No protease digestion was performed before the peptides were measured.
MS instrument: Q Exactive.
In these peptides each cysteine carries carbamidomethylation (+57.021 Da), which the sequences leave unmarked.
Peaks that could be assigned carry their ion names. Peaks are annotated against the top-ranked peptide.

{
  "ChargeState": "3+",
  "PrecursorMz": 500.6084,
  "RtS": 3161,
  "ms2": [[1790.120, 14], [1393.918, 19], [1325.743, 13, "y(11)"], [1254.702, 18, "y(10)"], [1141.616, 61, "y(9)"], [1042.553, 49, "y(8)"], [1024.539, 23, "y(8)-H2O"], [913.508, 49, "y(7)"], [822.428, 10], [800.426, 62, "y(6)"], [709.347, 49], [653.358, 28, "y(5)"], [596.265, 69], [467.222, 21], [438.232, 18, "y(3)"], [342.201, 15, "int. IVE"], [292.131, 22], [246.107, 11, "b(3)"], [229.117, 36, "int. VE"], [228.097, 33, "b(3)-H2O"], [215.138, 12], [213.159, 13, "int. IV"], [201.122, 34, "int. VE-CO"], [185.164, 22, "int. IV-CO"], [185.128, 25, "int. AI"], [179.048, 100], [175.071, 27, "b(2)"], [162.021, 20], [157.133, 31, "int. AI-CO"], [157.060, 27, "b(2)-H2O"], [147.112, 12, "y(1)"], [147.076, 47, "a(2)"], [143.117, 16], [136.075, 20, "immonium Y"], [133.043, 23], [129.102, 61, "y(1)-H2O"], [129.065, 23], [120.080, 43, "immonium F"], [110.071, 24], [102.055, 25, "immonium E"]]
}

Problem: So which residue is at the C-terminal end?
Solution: Lysine, i.e. K.

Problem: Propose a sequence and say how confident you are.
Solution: {"SSAIVEIFSKYQK": "99%"}

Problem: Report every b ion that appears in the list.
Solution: b2 and b3.

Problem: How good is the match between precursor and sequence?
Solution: Error +0.2 ppm vs. calculated m/z 500.6083.

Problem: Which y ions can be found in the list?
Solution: y1, y3, y5, y6, y7, y8, y9, y10 and y11.

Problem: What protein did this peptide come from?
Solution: LIM domain and actin-binding protein 1 (Lima1, Q9ERG0), residues 31 to 43.